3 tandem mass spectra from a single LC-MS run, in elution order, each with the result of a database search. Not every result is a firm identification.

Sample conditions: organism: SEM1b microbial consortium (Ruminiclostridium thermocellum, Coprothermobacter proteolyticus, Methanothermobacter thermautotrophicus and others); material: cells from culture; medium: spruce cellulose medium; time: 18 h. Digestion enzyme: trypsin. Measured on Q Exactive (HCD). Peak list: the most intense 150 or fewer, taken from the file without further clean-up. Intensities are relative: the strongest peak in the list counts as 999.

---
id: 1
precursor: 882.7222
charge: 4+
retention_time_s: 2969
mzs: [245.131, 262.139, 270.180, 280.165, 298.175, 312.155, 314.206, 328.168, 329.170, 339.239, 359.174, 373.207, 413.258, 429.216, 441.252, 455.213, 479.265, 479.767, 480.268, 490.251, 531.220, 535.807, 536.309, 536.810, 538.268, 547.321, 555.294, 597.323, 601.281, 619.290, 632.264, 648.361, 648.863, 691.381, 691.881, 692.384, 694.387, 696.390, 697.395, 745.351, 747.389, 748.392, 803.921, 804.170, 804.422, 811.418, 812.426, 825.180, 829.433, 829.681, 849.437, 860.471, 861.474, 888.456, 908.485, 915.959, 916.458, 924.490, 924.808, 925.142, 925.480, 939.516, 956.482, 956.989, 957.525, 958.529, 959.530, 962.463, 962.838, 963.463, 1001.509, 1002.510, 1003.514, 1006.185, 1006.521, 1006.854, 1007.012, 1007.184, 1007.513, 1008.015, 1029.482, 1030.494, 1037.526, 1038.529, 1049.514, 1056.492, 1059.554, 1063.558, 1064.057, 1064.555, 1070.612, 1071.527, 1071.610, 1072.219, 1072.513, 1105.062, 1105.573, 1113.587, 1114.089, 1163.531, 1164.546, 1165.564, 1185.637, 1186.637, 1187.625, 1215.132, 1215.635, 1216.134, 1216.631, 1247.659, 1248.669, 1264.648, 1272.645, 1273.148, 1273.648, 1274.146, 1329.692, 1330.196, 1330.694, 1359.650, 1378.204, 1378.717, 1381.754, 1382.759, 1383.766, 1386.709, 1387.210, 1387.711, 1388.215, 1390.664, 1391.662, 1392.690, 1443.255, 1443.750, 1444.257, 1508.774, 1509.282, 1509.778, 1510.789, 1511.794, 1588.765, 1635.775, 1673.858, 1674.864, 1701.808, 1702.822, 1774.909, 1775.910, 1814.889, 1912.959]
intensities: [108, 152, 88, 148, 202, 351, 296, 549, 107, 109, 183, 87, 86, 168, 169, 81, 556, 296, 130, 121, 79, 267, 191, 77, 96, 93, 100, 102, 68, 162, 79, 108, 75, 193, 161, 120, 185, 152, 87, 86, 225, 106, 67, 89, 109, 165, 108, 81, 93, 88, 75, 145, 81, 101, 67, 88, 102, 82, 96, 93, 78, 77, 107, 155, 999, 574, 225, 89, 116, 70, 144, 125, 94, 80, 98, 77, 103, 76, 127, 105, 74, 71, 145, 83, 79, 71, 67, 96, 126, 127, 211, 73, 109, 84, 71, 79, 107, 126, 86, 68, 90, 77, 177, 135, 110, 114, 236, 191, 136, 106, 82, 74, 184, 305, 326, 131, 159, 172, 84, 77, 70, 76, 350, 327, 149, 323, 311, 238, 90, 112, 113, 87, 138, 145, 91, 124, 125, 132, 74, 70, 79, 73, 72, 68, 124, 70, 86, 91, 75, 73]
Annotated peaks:
262.139  y2
490.251  y4
619.290  y5
747.389  y6
860.471  y7
957.525  y8
479.265  y8²⁺
1070.612  y9
535.807  y9²⁺
1185.637  y10
1381.754  y12
691.381  y12²⁺
1673.858  y14
1774.909  y15
956.482  y16²⁺
1063.558  y18²⁺
1215.132  y21²⁺
1272.645  y22²⁺
314.206  b3
601.281  y5-H2O
939.516  y8-H2O
280.165  internal-TPV-H2O
298.175  internal-TPV
312.155  internal-PVD
328.168  internal-PVM
339.239  internal-PLK
359.174  internal-MIN
429.216  internal-TPVM
441.252  internal-PVMI
531.220  internal-HTYE
555.294  internal-PVMIN
597.323  internal-PLKEE
696.390  internal-PLKEEV
329.170  internal-PVM+i
479.767  y8²⁺+i
480.268  y8²⁺+2i
536.309  y9²⁺+i
536.810  y9²⁺+2i
691.881  y12²⁺+i
692.384  y12²⁺+2i
697.395  internal-PLKEEV+i
748.392  y6+i
861.474  y7+i
956.989  y16²⁺+i
958.529  y8+i
959.530  y8+2i
1064.057  y18²⁺+i
1064.555  y18²⁺+2i
1071.610  y9+i
1186.637  y10+i
1215.635  y21²⁺+i
1216.134  y21²⁺+2i
1216.631  y21²⁺+3i
1273.148  y22²⁺+i
1273.648  y22²⁺+2i
1274.146  y22²⁺+3i
1382.759  y12+i
1383.766  y12+2i
1674.864  y14+i
1775.910  y15+i
Matches:
- VLTPVMINLDGFVLTHTYEPVDIPLKEEVDK as its M+3 isotope, 75%
- VLTPVMIN[+0.9840]LDGFVLTHTYEPVDIPLKEEVDK as its M+2 isotope, 25%
A deamidated peptide is hard to tell from a heavier isotope of the unmodified one.
Protein's organism: Acetivibrio thermocellus

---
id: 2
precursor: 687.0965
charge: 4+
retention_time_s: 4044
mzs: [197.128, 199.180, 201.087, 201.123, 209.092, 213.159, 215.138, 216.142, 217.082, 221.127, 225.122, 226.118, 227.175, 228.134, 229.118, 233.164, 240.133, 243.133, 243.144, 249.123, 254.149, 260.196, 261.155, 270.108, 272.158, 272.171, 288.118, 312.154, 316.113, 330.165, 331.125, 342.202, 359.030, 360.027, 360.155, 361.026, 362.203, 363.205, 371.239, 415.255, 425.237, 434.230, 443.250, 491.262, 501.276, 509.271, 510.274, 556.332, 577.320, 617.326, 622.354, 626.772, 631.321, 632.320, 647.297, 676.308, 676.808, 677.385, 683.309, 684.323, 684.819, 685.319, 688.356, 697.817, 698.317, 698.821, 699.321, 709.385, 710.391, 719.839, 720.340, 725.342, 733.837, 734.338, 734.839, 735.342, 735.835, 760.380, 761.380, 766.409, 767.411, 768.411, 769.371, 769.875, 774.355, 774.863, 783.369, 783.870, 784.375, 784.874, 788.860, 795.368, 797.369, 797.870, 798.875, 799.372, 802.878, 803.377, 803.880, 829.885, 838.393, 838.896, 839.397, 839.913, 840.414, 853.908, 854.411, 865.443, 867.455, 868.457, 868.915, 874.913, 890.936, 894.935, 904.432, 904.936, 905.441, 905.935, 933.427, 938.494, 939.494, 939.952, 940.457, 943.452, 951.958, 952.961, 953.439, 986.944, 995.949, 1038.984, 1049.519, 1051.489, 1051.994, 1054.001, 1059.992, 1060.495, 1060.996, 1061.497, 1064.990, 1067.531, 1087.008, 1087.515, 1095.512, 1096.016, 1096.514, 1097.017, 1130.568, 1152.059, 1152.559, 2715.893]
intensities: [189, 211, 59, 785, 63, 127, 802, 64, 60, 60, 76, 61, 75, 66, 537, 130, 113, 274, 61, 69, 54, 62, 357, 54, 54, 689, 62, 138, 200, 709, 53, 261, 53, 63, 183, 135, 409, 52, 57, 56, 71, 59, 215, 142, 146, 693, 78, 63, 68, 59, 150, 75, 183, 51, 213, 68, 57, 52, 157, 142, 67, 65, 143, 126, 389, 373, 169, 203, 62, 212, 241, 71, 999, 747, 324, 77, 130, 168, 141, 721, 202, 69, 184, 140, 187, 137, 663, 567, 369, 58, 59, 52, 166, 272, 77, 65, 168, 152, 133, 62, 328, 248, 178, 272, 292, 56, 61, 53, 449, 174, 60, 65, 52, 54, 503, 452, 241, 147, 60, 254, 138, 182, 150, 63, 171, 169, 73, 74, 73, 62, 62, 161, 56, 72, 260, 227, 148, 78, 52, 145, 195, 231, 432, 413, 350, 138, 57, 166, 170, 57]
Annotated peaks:
261.155  y2
362.203  y3
509.271  y4
622.354  y5
709.385  y6
766.409  y7
867.455  y8
434.230  y8²⁺
938.494  y9
1067.531  y10
802.878  y15²⁺
838.393  y16²⁺
894.935  y17²⁺
951.958  y18²⁺
1059.992  y20²⁺
1095.512  y21²⁺
1152.059  y22²⁺
215.138  b2
330.165  b3
443.250  b4
556.332  b5
243.144  y2-H2O
491.262  y4-H2O
1049.519  y10-H2O
829.885  y16-NH3²⁺
943.452  y18-NH3²⁺
1051.489  y20-NH3²⁺
1087.008  y21-NH3²⁺
197.128  b2-H2O
312.154  b3-H2O
425.237  b4-H2O
415.255  a4
199.180  internal-LI-CO
201.087  internal-EA
201.123  internal-SI
213.159  internal-VL
217.082  internal-SE
221.127  internal-FT-CO
225.122  internal-LE-H2O
227.175  internal-LI
228.134  internal-NL
229.118  internal-LD
243.133  internal-LE
249.123  internal-FT
254.149  internal-IAS-H2O
270.108  internal-ASE-H2O
272.158  internal-IAS
288.118  internal-ASE
331.125  internal-SEN
342.202  internal-LDL
216.142  b2+i
363.205  y3+i
510.274  y4+i
710.391  y6+i
767.411  y7+i
768.411  y7+2i
803.377  y15²⁺+i
803.880  y15²⁺+2i
838.896  y16²⁺+i
839.397  y16²⁺+2i
868.457  y8+i
939.494  y9+i
1051.994  y20-NH3²⁺+i
1060.495  y20²⁺+i
1060.996  y20²⁺+2i
1061.497  y20²⁺+3i
1087.515  y21-NH3²⁺+i
1096.016  y21²⁺+i
1096.514  y21²⁺+2i
1097.017  y21²⁺+3i
1152.559  y22²⁺+i
Matches:
- TLDLIASENLASEAVLEATGSIFTNK with a potassium ion in place of a proton (+37.956 Da); the site is not settled, 90%
Protein's organism: Coprothermobacter proteolyticus

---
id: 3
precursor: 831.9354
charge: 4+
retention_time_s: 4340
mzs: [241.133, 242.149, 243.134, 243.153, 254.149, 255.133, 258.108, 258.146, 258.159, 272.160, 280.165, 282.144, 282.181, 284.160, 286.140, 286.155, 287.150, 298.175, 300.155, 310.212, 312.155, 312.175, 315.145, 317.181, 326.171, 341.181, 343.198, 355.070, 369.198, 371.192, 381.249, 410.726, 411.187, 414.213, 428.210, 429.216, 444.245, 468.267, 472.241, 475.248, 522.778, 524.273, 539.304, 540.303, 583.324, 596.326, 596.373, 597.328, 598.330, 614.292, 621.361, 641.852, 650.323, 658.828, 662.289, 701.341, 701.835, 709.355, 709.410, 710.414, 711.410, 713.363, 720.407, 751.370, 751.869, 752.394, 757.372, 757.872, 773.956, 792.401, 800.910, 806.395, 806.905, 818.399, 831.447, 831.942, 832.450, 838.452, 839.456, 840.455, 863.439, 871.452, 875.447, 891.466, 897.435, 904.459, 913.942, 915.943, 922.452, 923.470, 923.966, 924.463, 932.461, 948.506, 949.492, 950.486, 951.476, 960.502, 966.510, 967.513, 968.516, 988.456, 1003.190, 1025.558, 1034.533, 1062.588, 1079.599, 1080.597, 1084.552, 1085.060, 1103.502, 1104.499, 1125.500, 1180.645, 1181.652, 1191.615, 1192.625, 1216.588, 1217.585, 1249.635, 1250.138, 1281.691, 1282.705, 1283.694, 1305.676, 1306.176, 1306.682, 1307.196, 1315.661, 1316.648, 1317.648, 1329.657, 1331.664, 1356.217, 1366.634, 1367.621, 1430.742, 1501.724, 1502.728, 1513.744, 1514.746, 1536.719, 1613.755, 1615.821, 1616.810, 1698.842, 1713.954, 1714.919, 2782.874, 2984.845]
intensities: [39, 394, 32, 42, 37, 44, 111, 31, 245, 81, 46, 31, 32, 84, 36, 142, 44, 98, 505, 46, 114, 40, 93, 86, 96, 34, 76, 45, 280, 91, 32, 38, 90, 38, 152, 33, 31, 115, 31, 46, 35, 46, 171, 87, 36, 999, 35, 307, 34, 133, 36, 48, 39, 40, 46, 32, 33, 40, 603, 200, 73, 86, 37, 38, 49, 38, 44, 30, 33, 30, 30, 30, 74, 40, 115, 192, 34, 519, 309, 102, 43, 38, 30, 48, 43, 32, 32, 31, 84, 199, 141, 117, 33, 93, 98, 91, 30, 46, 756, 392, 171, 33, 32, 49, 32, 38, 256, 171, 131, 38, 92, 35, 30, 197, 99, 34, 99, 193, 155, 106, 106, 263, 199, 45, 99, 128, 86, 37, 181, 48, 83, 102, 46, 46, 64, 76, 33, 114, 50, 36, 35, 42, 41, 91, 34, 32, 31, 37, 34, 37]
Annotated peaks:
312.175  y2
369.198  y3
468.267  y4
539.304  y5
596.326  y6
709.410  y7
838.452  y8
966.510  y9
1079.599  y10
1180.645  y11
1281.691  y12
1084.552  y20²⁺
1191.615  y22²⁺
1305.676  y24²⁺
300.155  b3
428.210  b4
614.292  b5
713.363  b6
410.726  y8-H2O²⁺
948.506  y9-H2O
949.492  y9-NH3
475.248  y9-NH3²⁺
282.144  b3-H2O
411.187  b4-NH3
923.470  b8-H2O
272.160  a3
242.149  internal-LQ
243.134  internal-EI
258.108  internal-QE
258.159  internal-WV-CO
286.155  internal-WV
287.150  internal-QW-CO
315.145  internal-QW
343.198  internal-TLQ
371.192  internal-LQE
414.213  internal-QWV
444.245  internal-TTLQ
472.241  internal-TLQE
243.153  internal-LQ+i
429.216  b4+i
540.303  y5+i
597.328  y6+i
598.330  y6+2i
710.414  y7+i
839.456  y8+i
840.455  y8+2i
967.513  y9+i
968.516  y9+2i
1080.597  y10+i
1085.060  y20²⁺+i
1181.652  y11+i
1282.705  y12+i
1306.176  y24²⁺+i
1306.682  y24²⁺+2i
Matches:
- DALQWVLN[+0.9840]TLTSHEYGVITTLQEIGAVGHR as its M+2 isotope, 80%
- DALQWVLNTLTSHEYGVITTLQEIGAVGHR as its M+3 isotope, 5%
A deamidated peptide is hard to tell from a heavier isotope of the unmodified one.
Protein's organism: Coprothermobacter proteolyticus